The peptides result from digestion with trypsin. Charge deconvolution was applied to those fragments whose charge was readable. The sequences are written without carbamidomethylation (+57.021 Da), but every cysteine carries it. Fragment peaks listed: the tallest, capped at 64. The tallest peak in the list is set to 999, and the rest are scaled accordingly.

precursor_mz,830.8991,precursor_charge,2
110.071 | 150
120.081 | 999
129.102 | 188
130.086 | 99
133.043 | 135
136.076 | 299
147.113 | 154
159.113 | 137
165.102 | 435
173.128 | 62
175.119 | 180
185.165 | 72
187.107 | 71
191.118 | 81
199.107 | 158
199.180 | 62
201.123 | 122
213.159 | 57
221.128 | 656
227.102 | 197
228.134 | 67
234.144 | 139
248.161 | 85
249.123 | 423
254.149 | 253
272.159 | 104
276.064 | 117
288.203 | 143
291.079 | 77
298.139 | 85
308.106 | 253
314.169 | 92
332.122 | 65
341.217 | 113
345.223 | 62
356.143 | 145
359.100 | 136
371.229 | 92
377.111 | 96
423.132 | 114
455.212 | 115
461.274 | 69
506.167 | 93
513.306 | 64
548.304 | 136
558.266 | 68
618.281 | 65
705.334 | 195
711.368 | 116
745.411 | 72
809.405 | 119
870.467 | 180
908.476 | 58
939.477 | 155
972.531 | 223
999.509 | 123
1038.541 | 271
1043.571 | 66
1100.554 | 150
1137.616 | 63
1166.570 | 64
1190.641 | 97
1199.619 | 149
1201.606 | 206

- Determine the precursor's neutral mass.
  The m/z less the proton mass (1.00728), all multiplied by 2, is 1659.784 Da.

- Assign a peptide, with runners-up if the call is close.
  1. FCDTVVDLYSNISK (confident)

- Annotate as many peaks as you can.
  147.11 → y1
234.14 → y2
461.27 → y4
548.30 → y5
711.37 → y6
939.48 → y8
1038.54 → y9
1137.62 → y10
308.11 → b2
423.13 → b3
129.10 → y1-H2O
130.09 → y1-NH3
506.17 → b4-H2O
314.17 → int(VVD)
359.10 → int(CDT-H2O)
377.11 → int(CDT)
120.08 → imm F
133.04 → imm C(cam)
136.08 → imm Y

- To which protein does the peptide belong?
  ATP-binding cassette sub-family D member 3 (LOC118282235, A0A9R0E112, Spodoptera frugiperda), residues 205 to 218; number of other genes with the same peptide: 2.

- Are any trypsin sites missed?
  No missed sites.